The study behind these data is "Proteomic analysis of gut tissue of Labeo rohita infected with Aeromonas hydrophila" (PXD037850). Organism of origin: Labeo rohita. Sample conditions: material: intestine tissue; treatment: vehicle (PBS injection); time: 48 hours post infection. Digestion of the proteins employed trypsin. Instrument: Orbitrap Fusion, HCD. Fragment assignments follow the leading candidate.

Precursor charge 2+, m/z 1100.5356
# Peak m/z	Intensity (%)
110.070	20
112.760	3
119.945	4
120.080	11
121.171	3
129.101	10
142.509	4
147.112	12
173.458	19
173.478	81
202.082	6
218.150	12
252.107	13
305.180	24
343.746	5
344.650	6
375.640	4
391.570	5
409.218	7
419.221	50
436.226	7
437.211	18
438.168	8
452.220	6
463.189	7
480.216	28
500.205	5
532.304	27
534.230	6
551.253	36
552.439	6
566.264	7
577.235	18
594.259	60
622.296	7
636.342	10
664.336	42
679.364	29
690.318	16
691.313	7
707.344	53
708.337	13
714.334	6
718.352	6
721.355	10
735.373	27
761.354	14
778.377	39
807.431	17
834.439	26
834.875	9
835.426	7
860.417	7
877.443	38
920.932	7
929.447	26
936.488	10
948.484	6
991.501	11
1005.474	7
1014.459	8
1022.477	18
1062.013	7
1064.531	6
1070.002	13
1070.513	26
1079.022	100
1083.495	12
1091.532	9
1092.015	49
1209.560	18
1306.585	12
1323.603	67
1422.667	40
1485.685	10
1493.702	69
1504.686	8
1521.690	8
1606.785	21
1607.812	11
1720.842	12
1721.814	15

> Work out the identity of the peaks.
y1 147.112
y2 218.150
y3 305.180
y4 419.221
y5 532.304
y6 679.364
y7 807.431
y8 936.488
y11 1209.560
y12 1323.603
y13 1422.667
y14 1493.702
y15 1606.785
y16 1720.842
y17++ 929.447
y19++ 1022.477
b4 480.216
b5 594.259
b6 707.344
b7 778.377
b8 877.443
b9 991.501
b14 1521.690
b14++ 761.354
b15++ 834.875
y9-H2O 1005.474
y12-NH3 1306.585
y17-NH3++ 920.932
b5-NH3 577.235
b6-NH3 690.318
b8-NH3 860.417
a1 129.101
a4 452.220
a5 566.264
precursor-H2O++ 1091.532
precursor-NH3++ 1092.015
internal NS 202.082
internal HN 252.107
internal HNIA 436.226
internal GEHN 438.168
Imm-H 110.070
Imm-F 120.080

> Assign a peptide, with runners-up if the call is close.
[Carbamyl]-LGEHNIAVNEGSEQFINSAK
Match confidence: 85%
Alternative assignments: something else 15%

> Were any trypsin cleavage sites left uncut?
The peptide contains none.

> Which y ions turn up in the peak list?
y1, y2, y3, y4, y5, y6, y7, y8, y11, y12, y13, y14, y15, y16, y17 and y19.